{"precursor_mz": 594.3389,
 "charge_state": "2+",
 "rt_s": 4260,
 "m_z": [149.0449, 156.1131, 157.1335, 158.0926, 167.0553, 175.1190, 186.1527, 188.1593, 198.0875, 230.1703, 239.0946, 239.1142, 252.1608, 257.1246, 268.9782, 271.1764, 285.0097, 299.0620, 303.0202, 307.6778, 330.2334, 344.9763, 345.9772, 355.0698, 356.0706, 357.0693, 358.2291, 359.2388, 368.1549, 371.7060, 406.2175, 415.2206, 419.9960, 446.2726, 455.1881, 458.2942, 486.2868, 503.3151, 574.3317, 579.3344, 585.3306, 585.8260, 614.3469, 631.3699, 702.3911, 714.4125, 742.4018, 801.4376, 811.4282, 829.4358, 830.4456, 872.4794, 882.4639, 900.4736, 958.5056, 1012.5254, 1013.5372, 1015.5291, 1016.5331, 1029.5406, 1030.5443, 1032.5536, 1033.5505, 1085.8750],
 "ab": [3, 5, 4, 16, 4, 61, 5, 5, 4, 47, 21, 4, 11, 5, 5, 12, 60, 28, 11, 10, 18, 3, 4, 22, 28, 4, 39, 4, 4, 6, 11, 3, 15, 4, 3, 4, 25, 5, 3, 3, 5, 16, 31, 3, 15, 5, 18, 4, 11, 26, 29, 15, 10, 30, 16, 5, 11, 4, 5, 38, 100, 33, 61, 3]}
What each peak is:
mz,ion
175.1190,y1
359.2388,y3
446.2726,y4
574.3317,y5
702.3911,y6
830.4456,y7
358.2291,b1
486.2868,b2
614.3469,b3
742.4018,b4
829.4358,b5
900.4736,b6
158.0926,y1-NH3
271.1764,y2-NH3
811.4282,b5-H2O
882.4639,b6-H2O
330.2334,a1
458.2942,a2
714.4125,a4
801.4376,a5
872.4794,a6
585.3306,p-H2O(2+)
585.8260,p-NH3(2+)
230.1703,whole tag
Candidates:
  (tmt)-QQQQSALR (high, 99%)
Mods: a TMT 6/10/11-plex tag on the N-terminus; Molecular formula: C46[13C]4H87N16[15N]O16; Error: +0.9 ppm; Matched intensity: 44%; Bond coverage: 7 of 7; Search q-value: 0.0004; From protein: Myosin-14 (MYH14, Q7Z406); Species: Homo sapiens; Neutral mass: 1186.663 Da; Residues whose order the peaks leave open: none

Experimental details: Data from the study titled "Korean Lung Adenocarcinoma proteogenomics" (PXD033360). Biological source: Homo sapiens. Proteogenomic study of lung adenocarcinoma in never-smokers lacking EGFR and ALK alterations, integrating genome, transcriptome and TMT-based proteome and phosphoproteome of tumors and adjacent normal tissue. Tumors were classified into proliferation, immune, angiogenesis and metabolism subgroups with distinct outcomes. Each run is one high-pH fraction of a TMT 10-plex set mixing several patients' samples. Cryo-pulverized tissue lysed in 8 M urea, reduced, alkylated, LysC/trypsin digested, TMT 10-plex labelled, high-pH reversed-phase fractionated (24 fractions), nanoLC C18 50 cm, 180 min gradient, Q Exactive DDA HCD. Conditions of this sample: material: lung tissue; clinical group: never-smoker lung adenocarcinoma without EGFR or ALK alteration; extract: tryptic peptides, high-pH reversed-phase fraction, global proteome; fraction: 20. Proteins were proteolysed with trypsin. Fragment spectra were generated by HCD and measured on Q Exactive.